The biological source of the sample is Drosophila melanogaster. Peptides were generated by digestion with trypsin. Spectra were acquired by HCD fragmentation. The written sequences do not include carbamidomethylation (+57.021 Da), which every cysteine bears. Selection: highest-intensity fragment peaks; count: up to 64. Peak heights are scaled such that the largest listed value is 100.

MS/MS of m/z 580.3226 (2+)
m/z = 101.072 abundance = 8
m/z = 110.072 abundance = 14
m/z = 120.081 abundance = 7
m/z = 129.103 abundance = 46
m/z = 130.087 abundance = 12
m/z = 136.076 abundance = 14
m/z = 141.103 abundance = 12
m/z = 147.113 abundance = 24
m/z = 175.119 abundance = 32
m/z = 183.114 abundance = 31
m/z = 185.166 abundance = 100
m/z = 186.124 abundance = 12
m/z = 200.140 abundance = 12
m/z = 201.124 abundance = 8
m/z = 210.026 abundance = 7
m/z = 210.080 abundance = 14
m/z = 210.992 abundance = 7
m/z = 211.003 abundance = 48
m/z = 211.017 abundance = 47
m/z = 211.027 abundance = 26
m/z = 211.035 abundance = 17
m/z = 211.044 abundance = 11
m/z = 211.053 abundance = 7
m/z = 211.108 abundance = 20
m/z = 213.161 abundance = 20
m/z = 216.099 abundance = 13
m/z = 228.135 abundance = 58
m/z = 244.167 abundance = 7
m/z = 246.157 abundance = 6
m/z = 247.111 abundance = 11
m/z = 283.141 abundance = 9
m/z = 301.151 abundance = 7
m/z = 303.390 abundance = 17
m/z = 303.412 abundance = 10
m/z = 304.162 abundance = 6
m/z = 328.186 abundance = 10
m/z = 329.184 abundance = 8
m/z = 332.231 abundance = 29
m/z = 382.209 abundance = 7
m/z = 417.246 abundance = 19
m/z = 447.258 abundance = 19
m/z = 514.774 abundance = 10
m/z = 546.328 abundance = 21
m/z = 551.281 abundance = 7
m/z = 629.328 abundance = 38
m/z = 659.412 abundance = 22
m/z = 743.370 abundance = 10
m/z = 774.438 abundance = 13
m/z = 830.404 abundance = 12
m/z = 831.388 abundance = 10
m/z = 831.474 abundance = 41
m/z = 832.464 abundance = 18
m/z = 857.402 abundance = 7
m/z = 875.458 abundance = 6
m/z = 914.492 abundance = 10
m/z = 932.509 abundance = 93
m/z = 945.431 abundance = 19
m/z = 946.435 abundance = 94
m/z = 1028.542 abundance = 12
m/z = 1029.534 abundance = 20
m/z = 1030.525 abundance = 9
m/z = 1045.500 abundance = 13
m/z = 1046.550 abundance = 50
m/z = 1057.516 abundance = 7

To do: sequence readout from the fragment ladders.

The precursor appears at m/z 580.3226 with charge 2+; its neutral mass is 1158.631 Da.

y series from the C-terminal end, starting value H2O + H+ (19.018):
y1 147.113: +128.095 = K
y3 332.231: +185.118 = possibly G + K (order not shown)
y4 447.258: +115.027 = a mass that would fit D
y5 546.328: +99.070 = V
y6 659.412: +113.084 = L/I
y7 774.438: +115.026 = D
y9 932.509: +158.071 = possibly A + S, or G + T (order not shown)
y10 1046.550: +114.041 = N
Step from the final y ion to the whole peptide (MH+): 113.09 = L/I

From the N-terminus, the b series, with one proton (1.007) as its origin:
b2 228.135: +227.128 = possibly A + R, or L/I + N, or Q + V (order not shown)
b3 329.184: +101.049 = T

Between the cleavages of b 329.184 and y 774.438, by the precursor mass: 57.02 = G

Sequence with mass gaps: LNTGDLV[115.027 Da][185.118 Da]K. I and L are not distinguished.

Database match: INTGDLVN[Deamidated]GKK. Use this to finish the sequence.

- N[Deamidated]: calculated 115.027, observed 115.027
- GK: calculated 185.116, observed 185.118
Peptide mass: 1158.624 Da (calculated).

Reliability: very strong
Fragment assignments: {"147.113": "y1 +K", "332.231": "y3 +GK", "447.258": "y4 +N[Deamidated]", "546.328": "y5 +V", "659.412": "y6 +L", "774.438": "y7 +D", "932.509": "y9 +TG", "1046.550": "y10 +N", "228.135": "b2 +IN", "329.184": "b3 +T", "129.103": "y1-H2O", "130.087": "y1-NH3", "914.492": "y9-H2O", "1028.542": "y10-H2O", "1029.534": "y10-NH3", "514.774": "y10-H2O++", "211.108": "b2-NH3", "200.140": "a2", "301.151": "internal-N[Deamidated]GK", "328.186": "internal-DLV"}